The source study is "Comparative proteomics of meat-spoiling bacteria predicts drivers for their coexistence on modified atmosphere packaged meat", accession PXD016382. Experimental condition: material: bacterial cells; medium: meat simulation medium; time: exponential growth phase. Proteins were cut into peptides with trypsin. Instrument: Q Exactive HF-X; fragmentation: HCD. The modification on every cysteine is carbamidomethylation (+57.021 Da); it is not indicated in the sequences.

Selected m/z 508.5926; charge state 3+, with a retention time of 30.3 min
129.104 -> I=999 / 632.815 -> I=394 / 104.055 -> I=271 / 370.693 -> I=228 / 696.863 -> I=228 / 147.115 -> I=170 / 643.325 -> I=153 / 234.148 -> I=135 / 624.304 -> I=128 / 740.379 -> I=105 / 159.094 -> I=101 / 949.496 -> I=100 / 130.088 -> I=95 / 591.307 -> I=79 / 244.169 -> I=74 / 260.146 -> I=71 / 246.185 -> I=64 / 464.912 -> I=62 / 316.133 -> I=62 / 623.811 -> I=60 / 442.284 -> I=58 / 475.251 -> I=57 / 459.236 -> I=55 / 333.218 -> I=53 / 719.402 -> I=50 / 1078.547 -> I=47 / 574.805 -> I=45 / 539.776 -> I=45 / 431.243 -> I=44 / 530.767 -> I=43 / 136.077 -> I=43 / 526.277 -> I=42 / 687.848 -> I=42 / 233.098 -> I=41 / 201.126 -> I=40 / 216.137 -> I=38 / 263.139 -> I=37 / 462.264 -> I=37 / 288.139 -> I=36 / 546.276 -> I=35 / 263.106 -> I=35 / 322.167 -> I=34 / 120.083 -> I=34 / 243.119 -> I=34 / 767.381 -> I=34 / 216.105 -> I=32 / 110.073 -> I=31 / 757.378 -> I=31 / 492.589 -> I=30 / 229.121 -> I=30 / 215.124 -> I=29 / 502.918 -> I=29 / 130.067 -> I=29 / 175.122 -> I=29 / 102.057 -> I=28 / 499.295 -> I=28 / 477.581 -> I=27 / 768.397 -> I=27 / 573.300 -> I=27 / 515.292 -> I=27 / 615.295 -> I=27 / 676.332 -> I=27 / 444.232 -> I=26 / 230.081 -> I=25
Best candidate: MKWETEKEEVSK
Posterior probability: 0.99
Formula: C66H106N16O23S
Mass error: +14.6 ppm
Intensity explained: 69%
Order taken from the database: T5-E6
Fragment ions: y1 at 147.115 | y2 at 234.148 | y3 at 333.218 | y4 at 462.264 | y5 at 591.307 | y6 at 719.402 | y8 at 949.496 | y8^2 at 475.251 | y9 at 1078.547 | y9^2 at 539.776 | y10^2 at 632.815 | y11^2 at 696.863 | y11^3 at 464.912 | b2 at 260.146 | b4^2 at 288.139 | y1-18 at 129.104 | y1-17 at 130.088 | y2-18 at 216.137 | y5-18 at 573.300 | y9-18^2 at 530.767 | y10-18^2 at 623.811 | y10-17^2 at 624.304 | b2-17 at 243.119 | p-17^3 at 502.918 | int(EV-28) at 201.126 | int(EV) at 229.121 | int(WE) at 316.133 | int(KWE) at 444.232 | Imm-E at 102.057 | Imm-M at 104.055 | Imm-W at 159.094